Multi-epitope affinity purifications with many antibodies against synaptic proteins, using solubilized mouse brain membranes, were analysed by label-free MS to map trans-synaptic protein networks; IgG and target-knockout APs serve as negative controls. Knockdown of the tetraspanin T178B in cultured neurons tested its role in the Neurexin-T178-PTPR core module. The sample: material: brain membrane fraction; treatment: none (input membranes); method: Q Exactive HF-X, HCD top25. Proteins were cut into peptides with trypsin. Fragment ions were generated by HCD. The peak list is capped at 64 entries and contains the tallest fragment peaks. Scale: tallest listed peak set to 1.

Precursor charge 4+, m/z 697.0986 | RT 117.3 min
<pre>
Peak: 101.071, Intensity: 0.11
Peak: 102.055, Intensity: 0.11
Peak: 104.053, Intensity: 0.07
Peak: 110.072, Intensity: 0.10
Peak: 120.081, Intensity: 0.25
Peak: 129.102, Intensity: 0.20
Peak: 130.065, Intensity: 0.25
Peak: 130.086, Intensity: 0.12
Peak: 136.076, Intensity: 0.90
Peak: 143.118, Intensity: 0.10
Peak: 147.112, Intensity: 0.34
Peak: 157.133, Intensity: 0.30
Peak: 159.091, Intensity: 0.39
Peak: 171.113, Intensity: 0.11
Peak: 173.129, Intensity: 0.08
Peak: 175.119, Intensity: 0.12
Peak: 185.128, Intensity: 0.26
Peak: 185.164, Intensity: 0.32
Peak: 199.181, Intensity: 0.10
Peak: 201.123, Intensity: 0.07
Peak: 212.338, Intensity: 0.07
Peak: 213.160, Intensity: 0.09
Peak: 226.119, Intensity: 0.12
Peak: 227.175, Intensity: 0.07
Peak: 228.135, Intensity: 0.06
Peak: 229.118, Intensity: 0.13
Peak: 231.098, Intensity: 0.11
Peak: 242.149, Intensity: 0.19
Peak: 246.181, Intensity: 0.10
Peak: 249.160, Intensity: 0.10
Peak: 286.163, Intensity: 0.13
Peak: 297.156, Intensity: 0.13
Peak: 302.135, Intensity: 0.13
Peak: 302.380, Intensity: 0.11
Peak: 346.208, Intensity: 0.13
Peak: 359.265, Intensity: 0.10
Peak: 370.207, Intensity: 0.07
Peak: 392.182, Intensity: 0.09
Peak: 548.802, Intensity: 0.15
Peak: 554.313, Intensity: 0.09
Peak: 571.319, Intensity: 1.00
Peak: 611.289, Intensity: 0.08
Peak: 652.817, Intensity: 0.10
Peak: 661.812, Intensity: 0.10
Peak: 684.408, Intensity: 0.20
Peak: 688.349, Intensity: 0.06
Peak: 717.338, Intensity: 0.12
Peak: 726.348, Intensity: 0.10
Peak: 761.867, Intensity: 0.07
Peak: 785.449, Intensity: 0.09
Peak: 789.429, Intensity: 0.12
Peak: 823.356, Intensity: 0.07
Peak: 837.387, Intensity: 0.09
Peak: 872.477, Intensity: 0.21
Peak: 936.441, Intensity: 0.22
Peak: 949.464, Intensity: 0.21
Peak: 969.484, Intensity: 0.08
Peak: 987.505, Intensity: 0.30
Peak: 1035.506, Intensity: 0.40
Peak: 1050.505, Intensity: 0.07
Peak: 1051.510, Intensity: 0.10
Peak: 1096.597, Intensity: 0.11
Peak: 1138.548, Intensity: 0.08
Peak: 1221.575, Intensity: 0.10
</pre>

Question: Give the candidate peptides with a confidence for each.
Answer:
1. VIDQEHDVVWTEAYIDSTLPQAQK, 99%

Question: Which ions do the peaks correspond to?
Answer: {"101.07": "imm(Q)", "102.06": "imm(E)", "110.07": "imm(H)", "129.10": "y1-H2O+", "130.09": "y1-NH3+", "136.08": "imm(Y)", "147.11": "y1+", "159.09": "imm(W)", "185.16": "a2+", "213.16": "b2+", "226.12": "int. PQ", "229.12": "y4-NH3++", "231.10": "int. TE", "286.16": "y5++", "297.16": "int. PQA", "302.14": "int. TEA", "346.21": "y3+", "392.18": "int. YID", "571.32": "y5+", "611.29": "b10++", "652.82": "b11-H2O++", "661.81": "b11++", "684.41": "y6+", "717.34": "b12-H2O++", "726.35": "b12++", "761.87": "b13++", "785.45": "y7+", "837.39": "b7+", "872.48": "y8+", "936.44": "b8+", "969.48": "y9-H2O+", "987.51": "y9+", "1035.51": "b9+", "1051.51": "b18++", "1221.58": "b10+"}

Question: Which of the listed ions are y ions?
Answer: y1, y3, y5, y6, y7, y8 and y9.

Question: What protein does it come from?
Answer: Voltage-dependent calcium channel subunit alpha-2/delta-3 (Cacna2d3, Q9Z1L5, Mus musculus), residues 443 to 466 (shared; other genes: 1).